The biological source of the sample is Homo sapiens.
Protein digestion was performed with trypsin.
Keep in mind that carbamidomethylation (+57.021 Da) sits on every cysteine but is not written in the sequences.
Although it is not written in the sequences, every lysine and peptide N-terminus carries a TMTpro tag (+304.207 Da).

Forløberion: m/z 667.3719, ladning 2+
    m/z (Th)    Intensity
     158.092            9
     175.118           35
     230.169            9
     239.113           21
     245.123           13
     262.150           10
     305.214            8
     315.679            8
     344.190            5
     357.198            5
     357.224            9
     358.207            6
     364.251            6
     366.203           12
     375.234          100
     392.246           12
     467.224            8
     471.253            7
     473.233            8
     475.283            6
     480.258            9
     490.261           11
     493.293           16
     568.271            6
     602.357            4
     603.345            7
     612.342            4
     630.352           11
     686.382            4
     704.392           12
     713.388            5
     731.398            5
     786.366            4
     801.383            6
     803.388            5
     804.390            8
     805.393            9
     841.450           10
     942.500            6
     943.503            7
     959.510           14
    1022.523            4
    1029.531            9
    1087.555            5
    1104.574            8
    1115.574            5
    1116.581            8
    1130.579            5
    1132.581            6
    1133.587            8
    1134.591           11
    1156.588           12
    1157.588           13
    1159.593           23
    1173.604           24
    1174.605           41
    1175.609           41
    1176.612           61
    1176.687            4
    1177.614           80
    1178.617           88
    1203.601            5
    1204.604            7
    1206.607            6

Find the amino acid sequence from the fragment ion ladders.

The 2+ precursor ion, m/z 667.3719, has neutral mass 1332.729 Da.

y series from the C-terminal end, starting value H2O + H+ (19.018):
y1 175.118: +156.100 = R
y2 262.150: +87.032 = S
y3 375.234: +113.084 = L/I
y4 490.261: +115.027 = D
y5 603.345: +113.084 = L/I
y6 704.392: +101.047 = T
y7 841.450: +137.058 = H
y8 942.500: +101.050 = T
Remainder from the last y ion to MH+: 391.24 = S with the terminal +304.21

We read the b series from the N-terminus, starting from a proton (1.007):
b1 392.246: +391.239 = S with the terminal +304.21
b2 493.293: +101.047 = T
b3 630.352: +137.059 = H
b4 731.398: +101.046 = T
b6 959.510: +228.112 = a gap, perhaps D + L/I, or E + V, or M + P
MH+ minus water minus the last b ion: 356.22 = an unassigned stretch

Peptide: STHTLDLSR | calculated mass: 1332.732 Da. The ladders do not distinguish L from I.

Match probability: 99%
Matched peaks: y1-NH3+ at 158.092; y1+ at 175.118; y2-NH3+ at 245.123; y2+ at 262.150; whole tag at 305.214; y6-NH3++ at 344.190; b4-H2O++ at 357.198; y3-H2O+ at 357.224; y3-NH3+ at 358.207; a1+ at 364.251; b4++ at 366.203; y3+ at 375.234; b1+ at 392.246; int(HTLD) at 467.224; b6-H2O++ at 471.253; y4-NH3+ at 473.233; b2-H2O+ at 475.283; b6++ at 480.258; y4+ at 490.261; b2+ at 493.293; a3+ at 602.357; y5+ at 603.345; b3-H2O+ at 612.342; b3+ at 630.352; y6-H2O+ at 686.382; y6+ at 704.392; b4-H2O+ at 713.388; b4+ at 731.398; y7+ at 841.450; y8+ at 942.500; y8+ 13C at 943.503; b6+ at 959.510